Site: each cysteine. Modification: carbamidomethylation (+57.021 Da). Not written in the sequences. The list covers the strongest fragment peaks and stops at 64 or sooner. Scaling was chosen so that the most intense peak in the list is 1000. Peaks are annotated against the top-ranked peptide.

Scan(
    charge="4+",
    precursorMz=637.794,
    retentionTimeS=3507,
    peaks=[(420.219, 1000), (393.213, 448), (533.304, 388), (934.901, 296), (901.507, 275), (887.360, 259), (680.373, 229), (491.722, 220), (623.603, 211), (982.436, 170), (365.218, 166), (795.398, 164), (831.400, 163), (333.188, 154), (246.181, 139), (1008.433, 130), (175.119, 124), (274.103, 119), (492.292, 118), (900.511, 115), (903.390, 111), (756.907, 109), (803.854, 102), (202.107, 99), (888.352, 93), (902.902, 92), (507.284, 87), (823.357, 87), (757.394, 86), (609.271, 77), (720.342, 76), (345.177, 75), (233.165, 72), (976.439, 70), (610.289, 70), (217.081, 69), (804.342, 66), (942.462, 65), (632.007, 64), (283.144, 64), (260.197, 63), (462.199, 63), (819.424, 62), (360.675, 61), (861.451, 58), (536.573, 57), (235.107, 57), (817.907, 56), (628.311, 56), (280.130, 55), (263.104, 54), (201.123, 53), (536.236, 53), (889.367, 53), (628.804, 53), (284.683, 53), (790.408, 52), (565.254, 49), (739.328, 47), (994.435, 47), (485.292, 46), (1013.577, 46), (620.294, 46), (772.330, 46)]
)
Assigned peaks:
175.12 → y1
333.19 → y3
420.22 → y4
533.30 → y5
680.37 → y6
795.40 → y7
942.46 → y8
831.40 → y14(2+)
462.20 → b4
609.27 → b5
772.33 → b6
887.36 → b7
739.33 → b12(2+)
803.85 → b13(2+)
536.24 → b13(3+)
934.90 → b15(2+)
623.60 → b15(3+)
1008.43 → b16(2+)
823.36 → b7-64
201.12 → int(IS)
235.11 → int(DF-28)
263.10 → int(DF)
720.34 → int(PARHEE)
536.57 → b13(3+) iso1
Best match: KAM(+15.99)DFYDPARHEEFDFISGTR - 99%
PTMs: oxidation on M3
Share of listed intensity explained: 51%
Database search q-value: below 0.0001
Measured neutral mass: 2547.147 Da

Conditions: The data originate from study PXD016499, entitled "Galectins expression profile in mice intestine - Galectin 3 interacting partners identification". Origin (species): Mus musculus. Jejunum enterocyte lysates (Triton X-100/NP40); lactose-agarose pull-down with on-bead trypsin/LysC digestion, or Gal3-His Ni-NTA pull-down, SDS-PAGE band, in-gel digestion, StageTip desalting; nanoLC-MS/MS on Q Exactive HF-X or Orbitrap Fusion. Sample details: strain: C57BL/6; material: jejunum enterocytes. Enzyme: trypsin. Peptides were fragmented with HCD.